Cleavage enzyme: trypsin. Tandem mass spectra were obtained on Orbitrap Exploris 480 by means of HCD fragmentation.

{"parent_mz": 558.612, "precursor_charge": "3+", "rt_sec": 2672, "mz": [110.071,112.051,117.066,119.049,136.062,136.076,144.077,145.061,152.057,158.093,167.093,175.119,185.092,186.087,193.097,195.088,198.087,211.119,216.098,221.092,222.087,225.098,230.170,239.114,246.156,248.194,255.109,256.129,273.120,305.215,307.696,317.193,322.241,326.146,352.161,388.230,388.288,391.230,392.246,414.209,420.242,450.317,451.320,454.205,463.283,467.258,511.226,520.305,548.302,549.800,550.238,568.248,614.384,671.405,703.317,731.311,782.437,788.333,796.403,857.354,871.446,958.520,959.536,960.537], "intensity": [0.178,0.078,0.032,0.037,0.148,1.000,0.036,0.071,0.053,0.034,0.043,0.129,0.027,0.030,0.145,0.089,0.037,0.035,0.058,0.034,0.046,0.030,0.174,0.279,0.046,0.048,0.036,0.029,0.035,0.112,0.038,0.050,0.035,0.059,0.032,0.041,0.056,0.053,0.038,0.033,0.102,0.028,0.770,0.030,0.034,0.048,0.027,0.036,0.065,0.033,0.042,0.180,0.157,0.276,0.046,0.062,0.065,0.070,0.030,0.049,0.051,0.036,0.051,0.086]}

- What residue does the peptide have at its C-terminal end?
  Lysine, i.e. K.

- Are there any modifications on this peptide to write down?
  Yes, a TMTpro tag on K13.

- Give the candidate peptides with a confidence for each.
  THSQGGYGSQGYK[TMTpro], 0.99

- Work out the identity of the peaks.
  y1: 451.320
y2: 614.384
y2²⁺: 307.696
y3: 671.405
b2: 239.114
b3: 326.146
b4: 454.205
b5: 511.226
b6: 568.248
b7: 731.311
b8: 788.333
y4-NH3: 782.437
b6-H2O: 550.238
b9-H2O: 857.354
a2: 211.119
a7: 703.317
internal-GS-CO: 117.066
internal-GS: 145.061
internal-QG-CO: 158.093
internal-QG: 186.087
internal-GY-CO: 193.097
internal-SQ-H2O: 198.087
internal-SQ: 216.098
internal-GY: 221.092
internal-HS: 225.098
internal-SQG-H2O: 255.109
internal-SQG: 273.120
H immonium: 110.071
Y immonium: 136.076
whole tag: 305.215

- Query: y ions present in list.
  y1, y2 and y3.

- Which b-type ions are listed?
  b2, b3, b4, b5, b6, b7 and b8.